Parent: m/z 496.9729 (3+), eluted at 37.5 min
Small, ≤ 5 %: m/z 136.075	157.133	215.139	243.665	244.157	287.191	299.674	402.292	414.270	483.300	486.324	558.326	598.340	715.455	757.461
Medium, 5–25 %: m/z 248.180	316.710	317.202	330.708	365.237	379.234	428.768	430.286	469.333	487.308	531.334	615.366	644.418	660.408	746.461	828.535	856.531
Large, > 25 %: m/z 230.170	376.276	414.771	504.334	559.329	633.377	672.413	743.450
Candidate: [+229.1629]-SLEIAIEQK[+229.1629]
Posterior probability: 99%
Molecular formula: C61[13C]8H119N13[15N]2O20 | Precursor mass error: +0.3 ppm | Intensity explained: 77% | Bond coverage: 8 of 8 | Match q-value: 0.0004 | Residues whose order the peaks leave open: none
Peaks accounted for: 230.170 -> intact tag | 244.157 -> y2-NH3²⁺ | 317.202 -> b1 | 376.276 -> y1 | 402.292 -> a2 | 430.286 -> b2 | 486.324 -> y2-H2O | 487.308 -> y2-NH3 | 504.334 -> y2 | 531.334 -> a3 | 559.329 -> b3 | 615.366 -> y3-H2O | 633.377 -> y3 | 644.418 -> a4 | 672.413 -> b4 | 715.455 -> a5 | 743.450 -> b5 | 746.461 -> y4 | 828.535 -> a6 | 856.531 -> b6

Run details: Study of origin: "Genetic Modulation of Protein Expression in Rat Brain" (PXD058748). Species sampled: Rattus norvegicus. Proteolytic enzyme: trypsin. Note that the data were acquired on Orbitrap Fusion with HCD fragmentation.